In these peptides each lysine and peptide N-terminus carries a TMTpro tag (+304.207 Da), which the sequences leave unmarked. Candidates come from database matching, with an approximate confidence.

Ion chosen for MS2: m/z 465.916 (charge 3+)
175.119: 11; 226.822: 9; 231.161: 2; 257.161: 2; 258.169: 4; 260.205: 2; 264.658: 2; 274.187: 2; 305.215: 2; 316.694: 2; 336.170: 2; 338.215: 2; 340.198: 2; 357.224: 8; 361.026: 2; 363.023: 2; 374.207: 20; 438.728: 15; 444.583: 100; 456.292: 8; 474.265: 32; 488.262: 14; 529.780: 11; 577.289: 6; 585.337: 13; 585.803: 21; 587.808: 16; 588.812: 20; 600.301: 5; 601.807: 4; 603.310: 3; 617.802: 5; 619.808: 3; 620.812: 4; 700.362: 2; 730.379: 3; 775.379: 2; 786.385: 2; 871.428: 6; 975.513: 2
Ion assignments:
y1: 175.12
b1++: 231.16
y2-NH3: 257.16
y2: 274.19
intact tag: 305.22
b3++: 316.69
y3-CH4SO: 357.22
b4++: 374.21
b5++: 438.73
parent-CH4SO+++: 444.58
y4-CH4SO: 456.29
b6++: 488.26
y5-CH4SO: 585.34
y6-CH4SO: 700.36
b4-NH3: 730.38
y8-CH4SO: 871.43
b6: 975.51
Proposed sequence: RGNDEVM(+15.99)VR
Match confidence: 0.99
Close rivals: n/a
Theoretical neutral mass: 1394.7261 Da
Matched intensity: 56%

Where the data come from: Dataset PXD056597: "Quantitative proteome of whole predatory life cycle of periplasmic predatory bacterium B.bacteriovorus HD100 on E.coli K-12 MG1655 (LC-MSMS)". This one is from Bdellovibrio bacteriovorus HD100. Experimental condition: strain: HD100 and K-12 MG1655; material: cell pellet; genotype: wild type; medium: Ca/HEPES buffer. Cleaved with trypsin. Instrument = Orbitrap Fusion Lumos.